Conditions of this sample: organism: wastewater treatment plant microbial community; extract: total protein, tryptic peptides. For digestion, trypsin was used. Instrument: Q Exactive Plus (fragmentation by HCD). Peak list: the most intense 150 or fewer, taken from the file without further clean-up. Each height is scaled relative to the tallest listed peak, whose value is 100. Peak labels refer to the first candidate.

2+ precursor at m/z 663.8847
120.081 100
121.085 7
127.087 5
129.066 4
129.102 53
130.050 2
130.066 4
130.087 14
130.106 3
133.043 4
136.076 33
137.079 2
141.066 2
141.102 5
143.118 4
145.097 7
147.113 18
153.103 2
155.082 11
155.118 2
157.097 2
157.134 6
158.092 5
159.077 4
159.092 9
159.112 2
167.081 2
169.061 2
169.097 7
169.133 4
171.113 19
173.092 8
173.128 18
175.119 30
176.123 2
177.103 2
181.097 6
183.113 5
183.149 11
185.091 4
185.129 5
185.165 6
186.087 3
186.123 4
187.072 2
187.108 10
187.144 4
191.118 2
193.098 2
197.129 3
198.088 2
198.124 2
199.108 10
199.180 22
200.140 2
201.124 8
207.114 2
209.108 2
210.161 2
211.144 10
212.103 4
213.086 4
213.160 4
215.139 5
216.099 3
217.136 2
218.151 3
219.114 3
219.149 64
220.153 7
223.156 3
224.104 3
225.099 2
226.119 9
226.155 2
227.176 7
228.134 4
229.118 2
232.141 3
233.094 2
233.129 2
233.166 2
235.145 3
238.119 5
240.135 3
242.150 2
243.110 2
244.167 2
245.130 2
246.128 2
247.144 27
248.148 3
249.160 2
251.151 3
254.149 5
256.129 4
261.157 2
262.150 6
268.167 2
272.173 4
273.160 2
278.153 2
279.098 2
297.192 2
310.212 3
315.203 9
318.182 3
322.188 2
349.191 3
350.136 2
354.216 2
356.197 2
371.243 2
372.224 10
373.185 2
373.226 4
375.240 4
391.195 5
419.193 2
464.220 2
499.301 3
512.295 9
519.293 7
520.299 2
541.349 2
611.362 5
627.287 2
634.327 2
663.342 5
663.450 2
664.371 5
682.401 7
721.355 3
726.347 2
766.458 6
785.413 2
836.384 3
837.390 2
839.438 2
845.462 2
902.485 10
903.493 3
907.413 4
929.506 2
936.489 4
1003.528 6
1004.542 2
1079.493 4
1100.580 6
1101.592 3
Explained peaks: y(1) +R 175.119; y(2) +S 262.150; y(3) +I 375.240; y(4) +H 512.295; y(5) +V 611.362; y(6) +A 682.401; y(7) +Y 845.462; y(8) +G 902.485; y(9) +T 1003.528; y(10) +P 1100.580; b(2) +IL 227.176; y(1)-NH3 158.092; a(2) 199.180; Y immonium 136.076; Y immonium M+1 137.079; y(1) M+1 176.123; y(8) M+1 903.493; y(10) M+1 1101.592
Sequences that fit:
- ILPTGYAVHISR - strong, 90%
Modified residues: none; Chemical formula: C61H99N17O16; Precursor error: +7.0 ppm; Neutral mass: 1325.755 Da; Residues whose order the peaks leave open: none